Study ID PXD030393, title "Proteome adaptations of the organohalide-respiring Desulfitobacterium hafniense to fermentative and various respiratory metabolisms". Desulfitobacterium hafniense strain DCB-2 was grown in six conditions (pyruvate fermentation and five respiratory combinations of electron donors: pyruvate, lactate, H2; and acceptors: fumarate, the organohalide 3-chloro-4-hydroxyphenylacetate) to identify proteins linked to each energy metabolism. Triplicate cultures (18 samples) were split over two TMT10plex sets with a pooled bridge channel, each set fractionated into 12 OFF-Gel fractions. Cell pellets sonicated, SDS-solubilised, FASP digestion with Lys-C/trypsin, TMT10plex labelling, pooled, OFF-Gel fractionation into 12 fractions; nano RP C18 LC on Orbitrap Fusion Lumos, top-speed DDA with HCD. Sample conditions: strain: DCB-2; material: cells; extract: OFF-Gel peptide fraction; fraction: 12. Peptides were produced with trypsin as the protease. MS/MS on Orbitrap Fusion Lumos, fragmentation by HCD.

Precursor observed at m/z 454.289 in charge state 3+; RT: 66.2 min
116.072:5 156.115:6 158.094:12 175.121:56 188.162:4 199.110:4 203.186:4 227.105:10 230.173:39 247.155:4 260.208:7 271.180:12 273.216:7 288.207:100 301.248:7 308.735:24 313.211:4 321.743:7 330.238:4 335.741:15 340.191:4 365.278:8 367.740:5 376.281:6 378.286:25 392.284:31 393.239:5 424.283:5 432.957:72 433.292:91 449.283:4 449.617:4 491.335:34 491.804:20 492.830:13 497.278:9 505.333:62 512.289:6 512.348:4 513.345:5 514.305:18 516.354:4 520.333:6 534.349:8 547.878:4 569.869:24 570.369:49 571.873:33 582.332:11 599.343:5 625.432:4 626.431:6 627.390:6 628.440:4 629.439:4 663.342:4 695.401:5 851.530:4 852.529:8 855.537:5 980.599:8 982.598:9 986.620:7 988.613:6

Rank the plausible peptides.
[TMT6plex]-M[Oxidation]K[TMT6plex]IPELR (99%)

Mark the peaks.
y1-NH3+ (158.094); y1+ (175.121); tag ion (230.173); y2-NH3+ (271.180); y2+ (288.207); int(IPE) (340.191); b2++ (367.740); b3++ (424.283); precursor-CH4SO+++ (432.957); precursor-CH4SO+++ iso1 (433.292); y6++ (492.830); y4-NH3+ (497.278); y4+ (514.305); y5+ (627.390)

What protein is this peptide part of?
Probable nitronate monooxygenase (Dhaf_3815, B8FRS1), residues 1 to 7.

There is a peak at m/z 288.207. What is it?
mz=288.207; ion=y2+; description=the last 2 residues (LR), charge 1+